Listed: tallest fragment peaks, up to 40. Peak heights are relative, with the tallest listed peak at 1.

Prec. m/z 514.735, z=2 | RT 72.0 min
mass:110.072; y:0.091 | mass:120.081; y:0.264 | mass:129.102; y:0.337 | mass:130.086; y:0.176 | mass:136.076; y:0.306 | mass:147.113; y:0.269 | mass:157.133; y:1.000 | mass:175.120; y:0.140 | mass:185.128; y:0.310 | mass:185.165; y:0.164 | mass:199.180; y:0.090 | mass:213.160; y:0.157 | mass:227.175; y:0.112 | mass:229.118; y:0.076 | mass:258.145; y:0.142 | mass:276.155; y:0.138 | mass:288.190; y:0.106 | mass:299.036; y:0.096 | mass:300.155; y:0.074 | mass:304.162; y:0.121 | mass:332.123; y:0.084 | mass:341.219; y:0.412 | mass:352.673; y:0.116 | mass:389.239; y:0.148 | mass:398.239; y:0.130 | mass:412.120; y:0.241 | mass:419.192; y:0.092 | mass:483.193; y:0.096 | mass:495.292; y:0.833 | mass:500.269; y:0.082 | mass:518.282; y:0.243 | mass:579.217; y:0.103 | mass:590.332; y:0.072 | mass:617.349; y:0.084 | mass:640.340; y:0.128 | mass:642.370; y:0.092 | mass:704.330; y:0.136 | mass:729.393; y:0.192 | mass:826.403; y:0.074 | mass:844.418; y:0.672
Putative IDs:
#1 M[+15.9949]C[+47.9847]LVEIEK	90%
Modified residues: oxidation on M1 and trioxidation on C2
Theoretical neutral mass: 1027.4566 Da
Backbone bonds with an ion: 6 of 7
Protein: NADH-ubiquinone oxidoreductase 75 kDa subunit, mitochondrial (Ndufs1, Q91VD9)
Residues: 77-84
Explained peaks: 129.10 [y(1)-H2O], 130.09 [y(1)-NH3], 147.11 [y(1)], 258.15 [y(2)-H2O], 276.16 [y(2)], 299.04 [b(2)], 389.24 [y(3)], 412.12 [b(3)], 500.27 [y(4)-H2O], 518.28 [y(4)], 617.35 [y(5)]

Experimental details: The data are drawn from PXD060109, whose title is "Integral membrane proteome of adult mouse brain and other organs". Origin (species): Mus musculus. Protease for the digest: trypsin.